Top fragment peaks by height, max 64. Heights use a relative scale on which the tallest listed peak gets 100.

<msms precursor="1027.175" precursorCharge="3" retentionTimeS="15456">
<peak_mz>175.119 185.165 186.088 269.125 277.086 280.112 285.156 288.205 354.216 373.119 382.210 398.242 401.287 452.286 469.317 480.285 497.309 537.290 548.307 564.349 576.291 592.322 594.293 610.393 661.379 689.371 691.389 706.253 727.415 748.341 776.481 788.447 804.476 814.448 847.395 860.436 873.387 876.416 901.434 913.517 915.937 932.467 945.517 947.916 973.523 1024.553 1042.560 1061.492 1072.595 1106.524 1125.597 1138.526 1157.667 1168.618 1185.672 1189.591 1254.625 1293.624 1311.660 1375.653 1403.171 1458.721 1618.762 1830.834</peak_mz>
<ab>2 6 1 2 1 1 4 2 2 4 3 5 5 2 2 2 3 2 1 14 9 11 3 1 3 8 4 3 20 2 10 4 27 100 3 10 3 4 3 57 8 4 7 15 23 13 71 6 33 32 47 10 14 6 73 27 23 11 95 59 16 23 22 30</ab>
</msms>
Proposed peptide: LVGQVLGHPGNLPDC[Carbamidomethyl]FGEM[Oxidation]EVSYYLLR
Chance of being right: 99%
Close rivals: -
Mods: carbamidomethylation on C15 and oxidation on M19
Elemental formula: C138H211N35O41S2
Calculated mass: 3078.4943 Da
Cleavages seen: 17 of 26
Protein match: protein-synthesizing GTPase (BN1205_061320, B9PW44)
Organism: Toxoplasma gondii
Residues whose order the peaks leave open: L1-Q4, G7-H8, P9-G10, P13-F16, G17-E18
Annotation: 175.119 = y1 +R, 288.205 = y2 +L, 401.287 = y3 +L, 564.349 = y4 +Y, 727.415 = y5 +Y, 814.448 = y6 +S, 913.517 = y7 +V, 1042.560 = y8 +E, 1189.591 = y9 +M[Oxidation], 1375.653 = y11 +GE, 947.916 = y15²⁺, 1061.492 = y17²⁺ +NL, 1138.526 = y19²⁺ +PG, 398.242 = b4, 497.309 = b5 +V, 610.393 = b6 +L, 804.476 = b8 +GH, 1072.595 = b11 +PGN, 1185.672 = b12 +L, 1024.553 = y8-H2O, 1125.597 = y9-CH4SO, 1311.660 = y11-CH4SO, 1458.721 = y12-CH4SO, 1618.762 = y13-CH4SO, 1830.834 = y15-CH4SO, 1106.524 = y19-CH4SO²⁺, 480.285 = b5-NH3, 185.165 = a2, 469.317 = a5, 776.481 = a8, 186.088 = GQ internal, 269.125 = PGN internal, 277.086 = EM[Oxidation] internal, 285.156 = VGQ internal, 373.119 = PDC[Carbamidomethyl] internal, 382.210 = PGNL internal, 594.293 = PGNLPD internal, 706.253 = PDC[Carbamidomethyl]FGE internal

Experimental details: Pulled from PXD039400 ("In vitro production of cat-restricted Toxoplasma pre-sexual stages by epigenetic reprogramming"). The study's record names Homo sapiens and Toxoplasma gondii RH. Experimental condition: strain: RH AP2XII-1 mAID / AP2XI-2 mAID; material: infected human foreskin fibroblast cells; genotype: AP2XII-1 and AP2XI-2 conditional double knockdown (auxin-inducible degron); treatment: indole-3-acetic acid (AP2 depletion); time: 48 h; medium: DMEM with 10% fetal bovine serum. Digested with trypsin. Spectra from Q Exactive HF.